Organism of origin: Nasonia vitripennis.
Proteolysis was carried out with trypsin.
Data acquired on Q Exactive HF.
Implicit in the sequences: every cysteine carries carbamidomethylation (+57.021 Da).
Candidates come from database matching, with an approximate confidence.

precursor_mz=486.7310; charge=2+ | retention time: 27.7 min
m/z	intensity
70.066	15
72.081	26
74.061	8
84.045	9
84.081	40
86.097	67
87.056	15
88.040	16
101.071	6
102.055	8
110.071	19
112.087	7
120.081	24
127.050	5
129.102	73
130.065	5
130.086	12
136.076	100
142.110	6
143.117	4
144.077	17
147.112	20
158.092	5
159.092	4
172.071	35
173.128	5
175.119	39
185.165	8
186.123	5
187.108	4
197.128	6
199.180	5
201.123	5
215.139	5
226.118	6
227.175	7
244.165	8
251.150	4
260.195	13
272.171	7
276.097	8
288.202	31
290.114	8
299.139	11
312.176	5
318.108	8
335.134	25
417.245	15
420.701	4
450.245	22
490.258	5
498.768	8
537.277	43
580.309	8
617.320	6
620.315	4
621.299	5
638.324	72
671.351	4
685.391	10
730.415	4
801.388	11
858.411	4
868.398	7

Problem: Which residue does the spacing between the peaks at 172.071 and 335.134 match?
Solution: Peak-to-peak difference 163.063; matches tyrosine (Y), residue mass 163.063.

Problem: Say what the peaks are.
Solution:
m/z 74.061: T immonium
m/z 87.056: a1
m/z 112.087: R-NH3 immonium
m/z 120.081: F immonium
m/z 136.076: Y immonium
m/z 144.077: a2
m/z 158.092: y1-NH3
m/z 172.071: b2
m/z 175.119: y1
m/z 318.108: b3-NH3
m/z 335.134: b3
m/z 420.701: y8-H2O 2+
m/z 450.245: y4
m/z 537.277: y5
m/z 620.315: y6-H2O
m/z 621.299: y6-NH3
m/z 638.324: y6
m/z 801.388: y7
m/z 858.411: y8

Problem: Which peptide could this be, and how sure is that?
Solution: NGYTSGAFR, probability 99%

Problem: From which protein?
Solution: DNA replication licensing factor MCM3 (100115910, A0A7M7G1V1), residues 247 to 255.

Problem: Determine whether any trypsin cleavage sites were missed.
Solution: There are none.

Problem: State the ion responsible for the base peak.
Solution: The ion Y immonium gives the peak at m/z 136.076; it corresponds to the immonium ion of tyrosine.

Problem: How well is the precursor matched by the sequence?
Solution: That is an error of +1.4 ppm, since the calculated m/z is 486.7303.